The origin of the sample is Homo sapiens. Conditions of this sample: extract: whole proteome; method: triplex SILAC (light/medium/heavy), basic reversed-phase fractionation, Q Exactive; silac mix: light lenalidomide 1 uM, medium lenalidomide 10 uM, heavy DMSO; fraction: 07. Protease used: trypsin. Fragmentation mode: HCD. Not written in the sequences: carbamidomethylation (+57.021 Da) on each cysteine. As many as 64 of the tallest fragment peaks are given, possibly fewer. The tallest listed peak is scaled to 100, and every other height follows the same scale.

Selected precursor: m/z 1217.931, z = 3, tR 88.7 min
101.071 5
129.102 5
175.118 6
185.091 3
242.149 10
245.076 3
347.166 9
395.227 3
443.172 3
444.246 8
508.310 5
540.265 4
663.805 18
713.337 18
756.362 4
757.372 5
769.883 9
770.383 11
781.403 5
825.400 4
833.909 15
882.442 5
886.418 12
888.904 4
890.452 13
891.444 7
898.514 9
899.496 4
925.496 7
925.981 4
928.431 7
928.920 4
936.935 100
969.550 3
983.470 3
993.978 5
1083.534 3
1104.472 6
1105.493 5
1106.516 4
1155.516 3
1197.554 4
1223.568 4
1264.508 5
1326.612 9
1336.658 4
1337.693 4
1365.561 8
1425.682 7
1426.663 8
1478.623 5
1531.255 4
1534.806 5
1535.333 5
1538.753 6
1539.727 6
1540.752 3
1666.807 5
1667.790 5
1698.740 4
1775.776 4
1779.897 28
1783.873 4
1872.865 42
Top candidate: KSLDPSEEPVDEVLQIPPSLLTCGGCQQNIGDR
Certainty: very likely
Other contenders: nothing close
Calculated mass: 3650.7556 Da; Explained intensity: 74%; Species: Homo sapiens; Stretches of unproven order: K1-D4, P5-E7, V10-D11, P17-L20, G24-Q28, N29-I30, G31-D32
Ion assignments: y1 175.118, y3 347.166, y10 1104.472, y11 1264.508, y12 1365.561, y13 1478.623, y17 1872.865, y17^2+ 936.935, b4 444.246, b7 757.372, b8 886.418, b9 983.470, b11 1197.554, b12 1326.612, b12^2+ 663.805, b13 1425.682, b13^2+ 713.337, b14 1538.753, b14^2+ 769.883, b15 1666.807, b15^2+ 833.909, b16 1779.897, b16^2+ 890.452, b28^2+ 1539.727, y17-NH3^2+ 928.431, b15-NH3^2+ 825.400, PS internal 185.091, LQ internal 242.149, DE internal 245.076, IPPS internal 395.227, PPSLL internal 508.310, PVDEV internal 540.265, immonium Q 101.071, b14^2+ iso1 770.383